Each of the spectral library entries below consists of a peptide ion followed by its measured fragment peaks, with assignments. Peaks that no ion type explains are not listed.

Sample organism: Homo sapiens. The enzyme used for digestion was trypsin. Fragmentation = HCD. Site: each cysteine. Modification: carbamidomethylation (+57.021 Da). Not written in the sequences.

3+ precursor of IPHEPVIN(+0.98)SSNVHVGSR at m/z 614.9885
169.134	41	int. PV-CO
175.119	24	y1
197.129	65	int. PV
211.144	11	b2
235.119	71	int. PH
239.114	31	int. HE-CO
249.099	35	int. HE-H2O
262.150	11	y2
267.110	100	int. HE
278.154	34	y5^2
319.174	55	y3
330.193	13	b3-H2O
348.204	19	b3
364.162	39	int. PHE
418.242	50	y4
425.241	19	int. PVIN(+0.98)
428.227	16	y8^2
463.231	12	y9-NH3^2
471.746	25	y9^2
477.246	28	b4
529.255	24	y10^2
544.943	45	y15^3
555.301	78	y5
560.283	16	int. PHEPV
577.295	37	y16^3
585.799	40	y11^2
654.368	13	y6
673.373	13	b6
683.858	60	y13^2
768.411	15	y7
855.445	22	y8
942.475	31	y9
1057.505	71	y10
1170.590	37	y11
1366.703	17	y13
Confidence in the match: 99%

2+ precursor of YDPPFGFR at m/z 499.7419
120.081	15	imm F
136.076	26	imm Y
175.120	5	y1
195.114	1	int. PP
217.134	3	int. PF-CO
245.130	2	int. PF
251.104	12	a2
279.098	9	b2
312.170	32	y5^2
322.188	1	y2
360.696	100	y6^2
379.212	6	y3
526.279	12	y4
606.309	3	y5-NH3
623.332	58	y5
703.359	4	y6-NH3
720.385	48	y6
Confidence in the match: 99%